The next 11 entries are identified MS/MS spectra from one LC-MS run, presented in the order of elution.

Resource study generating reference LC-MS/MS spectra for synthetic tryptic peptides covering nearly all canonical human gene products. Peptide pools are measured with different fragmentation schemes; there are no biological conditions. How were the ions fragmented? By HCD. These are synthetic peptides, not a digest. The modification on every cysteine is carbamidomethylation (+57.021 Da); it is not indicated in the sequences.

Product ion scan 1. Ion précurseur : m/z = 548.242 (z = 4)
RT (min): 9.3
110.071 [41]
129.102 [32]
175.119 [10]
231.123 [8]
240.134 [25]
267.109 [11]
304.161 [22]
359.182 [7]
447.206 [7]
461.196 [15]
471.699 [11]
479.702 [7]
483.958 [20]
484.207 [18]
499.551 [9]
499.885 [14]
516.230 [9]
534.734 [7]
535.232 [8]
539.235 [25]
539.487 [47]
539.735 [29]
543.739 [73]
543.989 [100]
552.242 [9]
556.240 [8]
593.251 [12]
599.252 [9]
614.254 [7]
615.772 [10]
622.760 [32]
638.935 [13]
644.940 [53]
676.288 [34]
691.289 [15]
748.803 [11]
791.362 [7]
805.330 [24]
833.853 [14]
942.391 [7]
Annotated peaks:
110.071	immonium H
175.119	y1+
240.134	b2-H2O+
267.109	int HE
304.161	y2+
461.196	y11+++
471.699	y7++
483.958	y16++++
484.207	y16++++ M+1
543.739	p-H2O++++
543.989	p-NH3++++
552.242	b10-NH3++
556.240	y14+++
599.252	y15+++
615.772	b11-H2O++
622.760	y10++
644.940	y16+++
676.288	y5+
691.289	y11++
748.803	y12++
791.362	b7-H2O+
805.330	y6+
833.853	y14++
942.391	y7+
Hits:
#1 EKHEAVDHSSQHEENEER [99%]

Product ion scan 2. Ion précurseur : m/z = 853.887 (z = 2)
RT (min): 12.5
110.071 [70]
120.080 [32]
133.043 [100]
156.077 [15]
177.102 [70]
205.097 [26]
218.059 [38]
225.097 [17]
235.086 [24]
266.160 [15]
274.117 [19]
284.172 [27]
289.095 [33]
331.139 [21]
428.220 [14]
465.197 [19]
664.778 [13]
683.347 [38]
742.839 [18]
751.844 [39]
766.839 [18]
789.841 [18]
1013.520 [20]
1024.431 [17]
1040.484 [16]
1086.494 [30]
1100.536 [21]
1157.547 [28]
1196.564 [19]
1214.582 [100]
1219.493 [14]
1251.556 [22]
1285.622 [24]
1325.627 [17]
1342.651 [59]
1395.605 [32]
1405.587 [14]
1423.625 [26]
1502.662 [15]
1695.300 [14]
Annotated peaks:
110.071	immonium H
120.080	immonium F
133.043	immonium C(cam)
177.102	a2+
205.097	b2+
218.059	int CG
225.097	int SH
266.160	y2-H2O+
284.172	y2+
289.095	int CGA
428.220	y4+
683.347	y7+
742.839	y16-H2O++
751.844	y16++
1013.520	y10+
1024.431	b11+
1100.536	y11+
1157.547	y12+
1196.564	y13-H2O+
1214.582	y13+
1285.622	y14+
1325.627	y15-NH3+
1342.651	y15+
1395.605	a16+
1405.587	b16-H2O+
1423.625	b16+
1502.662	y16+
Hits:
#1 GFCGAGGSSSRPSAGSHK [99%]

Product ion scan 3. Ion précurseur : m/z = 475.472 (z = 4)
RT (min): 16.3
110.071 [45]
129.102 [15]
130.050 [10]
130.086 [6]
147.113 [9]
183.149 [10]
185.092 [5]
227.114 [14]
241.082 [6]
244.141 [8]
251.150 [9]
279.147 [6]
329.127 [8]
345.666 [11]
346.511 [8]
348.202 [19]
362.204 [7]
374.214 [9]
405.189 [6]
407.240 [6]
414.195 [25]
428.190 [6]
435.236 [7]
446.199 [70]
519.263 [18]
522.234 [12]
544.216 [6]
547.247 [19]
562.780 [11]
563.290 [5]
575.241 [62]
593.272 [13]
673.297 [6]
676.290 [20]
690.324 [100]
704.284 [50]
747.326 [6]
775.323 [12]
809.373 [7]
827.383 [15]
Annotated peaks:
110.071	immonium H
129.102	y1-H2O+
130.086	y1-NH3+
147.113	y1+
185.092	int SP
227.114	b2-NH3+
244.141	b2+
251.150	int LH
329.127	int PAC
345.666	y6++
346.511	y9+++
348.202	int PLH
362.204	y3+
405.189	y7-H2O++
414.195	y7++
428.190	b4-H2O+
435.236	int SPLH
446.199	b4+
519.263	y9++
522.234	y4+
544.216	int PACSQ
547.247	a5+
562.780	y10++
575.241	b5+
593.272	y5+
673.297	y6-NH3+
676.290	a6+
690.324	y6+
704.284	b6+
747.326	a7+
775.323	b7+
809.373	y7-H2O+
827.383	y7+
Hits:
#1 SRSDEEASPLHPACSQK [99%]

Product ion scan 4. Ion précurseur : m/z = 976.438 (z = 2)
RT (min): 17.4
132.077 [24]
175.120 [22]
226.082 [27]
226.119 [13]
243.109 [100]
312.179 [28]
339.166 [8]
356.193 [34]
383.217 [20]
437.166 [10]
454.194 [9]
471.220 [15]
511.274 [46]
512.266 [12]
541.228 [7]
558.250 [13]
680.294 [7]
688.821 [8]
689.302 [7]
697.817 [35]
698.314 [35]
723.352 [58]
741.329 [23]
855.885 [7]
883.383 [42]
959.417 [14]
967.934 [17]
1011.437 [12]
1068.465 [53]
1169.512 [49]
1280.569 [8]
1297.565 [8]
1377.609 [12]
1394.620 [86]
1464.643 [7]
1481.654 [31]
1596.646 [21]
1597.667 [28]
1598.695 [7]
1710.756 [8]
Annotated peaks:
175.120	y1+
226.082	b2-NH3+
226.119	int PQ
243.109	b2+
312.179	y2+
339.166	b3-NH3+
356.193	b3+
383.217	y3+
454.194	b4-NH3+
471.220	b4+
511.274	y4+
541.228	b5-NH3+
558.250	b5+
689.302	y12-NH3++
697.817	y12++
698.314	y12++ M+1
723.352	y6+
741.329	y13++
883.383	y7+
1011.437	y8+
1068.465	y9+
1169.512	y10+
1297.565	y11+
1394.620	y12+
1481.654	y13+
Hits:
#1 NQLDSPQTGQCPDQAHR [99%]

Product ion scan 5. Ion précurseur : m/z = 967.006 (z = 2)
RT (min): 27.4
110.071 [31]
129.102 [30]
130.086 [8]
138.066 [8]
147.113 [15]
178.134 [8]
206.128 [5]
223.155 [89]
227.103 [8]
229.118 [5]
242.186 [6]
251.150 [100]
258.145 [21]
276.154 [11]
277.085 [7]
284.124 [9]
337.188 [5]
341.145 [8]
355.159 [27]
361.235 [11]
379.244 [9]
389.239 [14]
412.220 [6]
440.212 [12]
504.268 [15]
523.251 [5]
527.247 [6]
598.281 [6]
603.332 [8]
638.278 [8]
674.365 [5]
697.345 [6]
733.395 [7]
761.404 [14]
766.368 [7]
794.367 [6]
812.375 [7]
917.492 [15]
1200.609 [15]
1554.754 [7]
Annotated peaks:
110.071	immonium H
129.102	y1-H2O+
130.086	y1-NH3+
147.113	y1+
223.155	a2+
227.103	int PE
229.118	int DL
242.186	int LK
251.150	b2+
258.145	y2-H2O+
276.154	y2+
284.124	int PAD
341.145	int PADG
355.159	int PEQ
361.235	b3-H2O+
379.244	b3+
389.239	y3+
440.212	int PADGV
504.268	y4+
523.251	int PEQPA
527.247	int PADGVS
603.332	y5+
638.278	int PEQPAD
674.365	y6+
733.395	b6+
761.404	y7+
917.492	y9+
1200.609	y12+
1554.754	y15+
Hits:
#1 HLKPEQPADGVSAVDLEK [99%]

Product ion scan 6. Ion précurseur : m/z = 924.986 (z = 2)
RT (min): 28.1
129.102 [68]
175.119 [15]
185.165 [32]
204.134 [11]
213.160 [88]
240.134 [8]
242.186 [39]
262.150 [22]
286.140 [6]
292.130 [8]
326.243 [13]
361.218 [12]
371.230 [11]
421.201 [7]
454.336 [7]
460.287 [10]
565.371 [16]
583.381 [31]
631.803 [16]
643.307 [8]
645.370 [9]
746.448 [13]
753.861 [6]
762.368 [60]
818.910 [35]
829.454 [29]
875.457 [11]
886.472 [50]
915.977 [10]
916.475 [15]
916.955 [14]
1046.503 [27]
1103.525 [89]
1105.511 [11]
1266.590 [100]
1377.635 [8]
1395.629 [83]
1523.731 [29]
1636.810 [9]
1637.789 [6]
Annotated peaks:
175.119	y1+
185.165	a2+
213.160	b2+
242.186	int IK
262.150	y2+
326.243	b3+
361.218	y3+
371.230	int IKE
454.336	b4+
460.287	y4+
565.371	b5-H2O+
583.381	b5+
645.370	y6+
746.448	b6+
753.861	y14-NH3++
762.368	y14++
818.910	y15++
829.454	y8+
875.457	y16++
886.472	y9+
915.977	p-H2O++
916.475	p-NH3++
1046.503	y10+
1103.525	y11+
1266.590	y12+
1395.629	y13+
1523.731	y14+
1636.810	y15+
Hits:
#1 VLIKEYGCGPSGQVVSR [99%]

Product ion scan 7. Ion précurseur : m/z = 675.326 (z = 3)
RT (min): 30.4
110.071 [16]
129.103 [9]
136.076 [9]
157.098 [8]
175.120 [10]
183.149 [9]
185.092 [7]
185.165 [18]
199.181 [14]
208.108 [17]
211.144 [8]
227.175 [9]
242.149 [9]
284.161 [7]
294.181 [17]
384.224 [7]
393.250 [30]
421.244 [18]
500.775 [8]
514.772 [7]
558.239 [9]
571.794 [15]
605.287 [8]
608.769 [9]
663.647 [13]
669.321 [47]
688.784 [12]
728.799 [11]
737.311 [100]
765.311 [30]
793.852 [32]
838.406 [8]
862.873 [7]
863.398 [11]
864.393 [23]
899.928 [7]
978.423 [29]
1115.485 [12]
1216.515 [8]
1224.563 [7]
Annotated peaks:
110.071	immonium H
175.120	y1+
183.149	int PL-CO
208.108	b2-H2O+
211.144	int PL
421.244	b4-NH3+
514.772	b9-H2O++
558.239	y9++
571.794	b10-H2O++
605.287	y5+
608.769	y10++
669.321	p-H2O+++
688.784	y11++
728.799	y12-NH3++
737.311	y12++
765.311	y6+
793.852	y13++
899.928	y15++
978.423	y8+
1115.485	y9+
Hits:
#1 QPLVLPCTHNVCQACAR [99%]

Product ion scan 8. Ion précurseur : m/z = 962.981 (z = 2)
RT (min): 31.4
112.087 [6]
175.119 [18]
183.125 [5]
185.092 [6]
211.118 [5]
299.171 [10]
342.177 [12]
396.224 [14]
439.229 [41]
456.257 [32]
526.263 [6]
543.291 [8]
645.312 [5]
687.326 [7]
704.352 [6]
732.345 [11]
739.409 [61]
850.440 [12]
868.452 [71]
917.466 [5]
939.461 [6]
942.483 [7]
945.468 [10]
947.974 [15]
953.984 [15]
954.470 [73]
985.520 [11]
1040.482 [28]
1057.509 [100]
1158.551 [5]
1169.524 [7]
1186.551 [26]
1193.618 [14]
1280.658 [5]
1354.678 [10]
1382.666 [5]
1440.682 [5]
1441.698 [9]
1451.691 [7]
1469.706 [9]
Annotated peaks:
112.087	immonium R-NH3
175.119	y1+
185.092	int SP
211.118	b2-NH3+
342.177	y3-NH3+
439.229	y4-NH3+
456.257	y4+
526.263	y5-NH3+
543.291	y5+
645.312	b6+
704.352	a7+
732.345	b7+
739.409	y7+
850.440	y8-H2O+
868.452	y8+
942.483	b9+
953.984	p-H2O++
954.470	p-NH3++
1040.482	b10-NH3+
1057.509	b10+
1158.551	a11+
1169.524	b11-NH3+
1186.551	b11+
1193.618	y11+
1280.658	y12+
1354.678	a13+
1382.666	b13+
1440.682	y13+
1451.691	b14-H2O+
1469.706	b14+
Hits:
#1 RAGSLCSPLDEPVSPPSR [99%]

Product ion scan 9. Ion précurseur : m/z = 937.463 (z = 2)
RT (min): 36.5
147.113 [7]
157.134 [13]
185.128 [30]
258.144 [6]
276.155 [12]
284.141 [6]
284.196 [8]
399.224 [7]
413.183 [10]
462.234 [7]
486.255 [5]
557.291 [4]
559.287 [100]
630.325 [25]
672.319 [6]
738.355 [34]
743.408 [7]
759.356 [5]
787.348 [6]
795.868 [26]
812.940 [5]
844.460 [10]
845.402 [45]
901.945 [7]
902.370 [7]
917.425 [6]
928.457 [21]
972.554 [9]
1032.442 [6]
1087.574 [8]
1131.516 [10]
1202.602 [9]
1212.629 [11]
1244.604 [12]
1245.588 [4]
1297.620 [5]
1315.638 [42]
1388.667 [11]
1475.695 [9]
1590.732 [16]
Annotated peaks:
147.113	y1+
157.134	a2+
185.128	b2+
258.144	y2-H2O+
276.155	y2+
284.141	int PW
284.196	b3+
399.224	b4+
413.183	int PWE
462.234	y3+
486.255	b5+
557.291	b6+
559.287	y4+
630.325	y5+
672.319	b7+
738.355	y13++
743.408	y6+
759.356	a8+
787.348	b8+
795.868	y14++
844.460	y7+
845.402	y15++
901.945	y16++
902.370	b9+
928.457	p-H2O++
972.554	y8+
1087.574	y9+
1131.516	b11+
1202.602	y10+
1244.604	b12+
1297.620	b13-H2O+
1315.638	b13+
1388.667	y12+
1475.695	y13+
1590.732	y14+
Hits:
#1 ALVDSADDDKTLAPWEK [99%]

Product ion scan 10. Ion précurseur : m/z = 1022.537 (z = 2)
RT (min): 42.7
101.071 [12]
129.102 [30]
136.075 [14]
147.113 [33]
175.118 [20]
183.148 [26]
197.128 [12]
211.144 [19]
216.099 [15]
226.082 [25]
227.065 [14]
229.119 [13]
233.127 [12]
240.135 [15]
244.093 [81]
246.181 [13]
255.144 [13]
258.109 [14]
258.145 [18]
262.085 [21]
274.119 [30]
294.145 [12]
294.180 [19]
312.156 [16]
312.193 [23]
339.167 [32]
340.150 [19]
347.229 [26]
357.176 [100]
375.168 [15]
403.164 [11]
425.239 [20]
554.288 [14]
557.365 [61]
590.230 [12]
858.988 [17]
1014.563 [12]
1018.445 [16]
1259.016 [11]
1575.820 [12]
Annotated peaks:
101.071	a1+
129.102	y1-H2O+
147.113	y1+
183.148	int PL-CO
211.144	int PL
216.099	a2+
226.082	b2-H2O+
227.065	b2-NH3+
229.119	int DL
240.135	int EK-H2O
244.093	b2+
246.181	y2+
258.109	int EQ
258.145	int EK
262.085	int TC
294.180	int PLT-H2O
312.193	int PLT
339.167	b3-H2O+
340.150	b3-NH3+
347.229	y3+
357.176	b3+
375.168	int ITC
403.164	int CLE
557.365	y5+
Hits:
#1 QDLITCLEQEKEPLTVK [90%]

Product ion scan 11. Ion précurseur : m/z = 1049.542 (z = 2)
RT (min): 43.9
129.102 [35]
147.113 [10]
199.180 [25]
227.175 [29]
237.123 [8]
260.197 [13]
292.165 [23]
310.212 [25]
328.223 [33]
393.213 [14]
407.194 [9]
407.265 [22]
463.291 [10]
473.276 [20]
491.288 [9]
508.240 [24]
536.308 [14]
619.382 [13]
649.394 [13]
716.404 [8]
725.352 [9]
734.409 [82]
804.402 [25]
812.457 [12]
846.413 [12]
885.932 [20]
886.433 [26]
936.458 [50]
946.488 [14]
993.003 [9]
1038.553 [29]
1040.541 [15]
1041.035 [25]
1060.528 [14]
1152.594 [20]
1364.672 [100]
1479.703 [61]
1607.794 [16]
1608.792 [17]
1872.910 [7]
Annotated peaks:
129.102	y1-H2O+
147.113	y1+
199.180	a2+
227.175	b2+
260.197	y2+
292.165	int YK
310.212	b3-H2O+
328.223	b3+
393.213	int TYK
407.194	int YKD
407.265	y3+
463.291	a4+
473.276	b4-H2O+
491.288	b4+
508.240	int TYKD
536.308	y4+
619.382	b5+
649.394	y5+
716.404	b6-H2O+
725.352	b12++
734.409	b6+
804.402	y13++
812.457	y6+
846.413	b14++
885.932	y14++
886.433	y14++ M+1
936.458	y15++
946.488	b8+
993.003	y16++
1038.553	y8+
1040.541	p-H2O++
1041.035	p-NH3++
1060.528	b9+
1152.594	y9+
1364.672	y11+
1479.703	y12+
1607.794	y13+
1608.792	y13+ M+1
Hits:
#1 IITYKDPDNPEYLEFLK [99%]